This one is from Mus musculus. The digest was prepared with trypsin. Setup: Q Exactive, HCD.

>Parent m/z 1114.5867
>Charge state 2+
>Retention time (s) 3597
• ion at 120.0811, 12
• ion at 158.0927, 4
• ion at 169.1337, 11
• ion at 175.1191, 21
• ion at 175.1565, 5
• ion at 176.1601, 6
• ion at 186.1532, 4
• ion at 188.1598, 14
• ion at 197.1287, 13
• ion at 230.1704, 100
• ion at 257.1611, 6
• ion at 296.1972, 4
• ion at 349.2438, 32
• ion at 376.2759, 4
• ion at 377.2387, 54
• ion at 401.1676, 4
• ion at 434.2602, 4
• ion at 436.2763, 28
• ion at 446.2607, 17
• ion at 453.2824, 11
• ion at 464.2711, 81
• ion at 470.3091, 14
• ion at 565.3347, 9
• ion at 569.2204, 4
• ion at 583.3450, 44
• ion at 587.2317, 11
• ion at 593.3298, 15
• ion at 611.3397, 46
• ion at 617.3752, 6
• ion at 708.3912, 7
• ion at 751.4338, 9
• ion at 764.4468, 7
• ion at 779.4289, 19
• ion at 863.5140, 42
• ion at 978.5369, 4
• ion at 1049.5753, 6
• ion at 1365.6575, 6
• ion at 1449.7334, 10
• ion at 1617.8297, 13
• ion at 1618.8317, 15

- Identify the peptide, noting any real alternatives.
    (+229.16)-FSFPAPSSEADVFFPVVR | 99%

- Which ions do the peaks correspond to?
  intact tag (230.1704), b2 (464.2711), b1 (377.2387), b3 (611.3397), a3 (583.3450), y7 (863.5140), a1 (349.2438), a2 (436.2763), y1 (175.1191), b5 (779.4289), b2-H2O (446.2607), b3-H2O (593.3298), y15 isotope (1618.8317), y4 (470.3091), y15 (1617.8297), PV internal (197.1287), immonium F (120.0811), y4-NH3 (453.2824), PV-CO internal (169.1337), PSSEAD internal (587.2317), y13 (1449.7334), a5 (751.4338), y6 (764.4468), b4 (708.3912), y2-NH3 (257.1611), y5 (617.3752), b11 (1365.6575), y9 (1049.5753), y1-NH3 (158.0927), PSSE internal (401.1676), y8 (978.5369), PVV internal (296.1972)

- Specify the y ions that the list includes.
  y1, y4, y5, y6, y7, y8, y9, y13 and y15.

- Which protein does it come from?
  AHNAK nucleoprotein 2 (Ahnak2, A0A7N9VR94), residues 3125 to 3142.

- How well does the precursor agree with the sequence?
  +3.2 ppm, based on a calculated m/z of 1114.5831.